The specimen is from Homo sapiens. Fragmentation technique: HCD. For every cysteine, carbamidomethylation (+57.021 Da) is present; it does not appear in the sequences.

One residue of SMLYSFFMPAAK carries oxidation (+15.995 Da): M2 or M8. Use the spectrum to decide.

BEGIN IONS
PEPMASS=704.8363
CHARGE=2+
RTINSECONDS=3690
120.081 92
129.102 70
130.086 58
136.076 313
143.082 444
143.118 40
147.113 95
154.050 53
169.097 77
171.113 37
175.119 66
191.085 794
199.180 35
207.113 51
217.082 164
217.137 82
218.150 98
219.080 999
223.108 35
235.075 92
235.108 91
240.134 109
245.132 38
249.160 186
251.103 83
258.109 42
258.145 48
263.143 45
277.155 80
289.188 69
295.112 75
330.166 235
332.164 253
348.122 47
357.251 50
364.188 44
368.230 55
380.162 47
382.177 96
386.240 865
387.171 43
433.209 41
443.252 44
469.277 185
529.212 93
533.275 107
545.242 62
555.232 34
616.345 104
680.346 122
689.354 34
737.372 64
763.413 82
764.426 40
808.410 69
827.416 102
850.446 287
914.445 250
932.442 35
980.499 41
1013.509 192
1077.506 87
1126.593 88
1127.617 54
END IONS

Answer: M8 (SMLYSFFM[Oxidation]PAAK). It is M8, and not M2, that fits b2 at 219.080, b3 at 332.164 and y8 at 914.445.

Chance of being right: 0.99
Assignments:
ion	m/z
F immonium	120.081
y1-H2O	129.102
y1-NH3	130.086
Y immonium	136.076
internal AA	143.082
y1	147.113
internal PA	169.097
a2	191.085
internal SF-CO	207.113
internal ML-CO	217.137
y2	218.150
b2	219.080
internal YS-CO	223.108
internal SF	235.108
internal PAA	240.134
internal ML	245.132
internal LY-CO	249.160
internal YS	251.103
internal LY	277.155
y3	289.188
internal FM[Oxidation]	295.112
b3	332.164
internal LYS	364.188
y4-H2O	368.230
internal SFF	382.177
y4	386.240
internal M[Oxidation]PAA	387.171
y5-CH4SO	469.277
internal SFFM[Oxidation]	529.212
y5	533.275
internal YSFF	545.242
y6-CH4SO	616.345
y6	680.346
y7-CH4SO	763.413
y7	827.416
y8-CH4SO	850.446
y8	914.445
y9-CH4SO	1013.509
y9	1077.506
y10-CH4SO	1126.593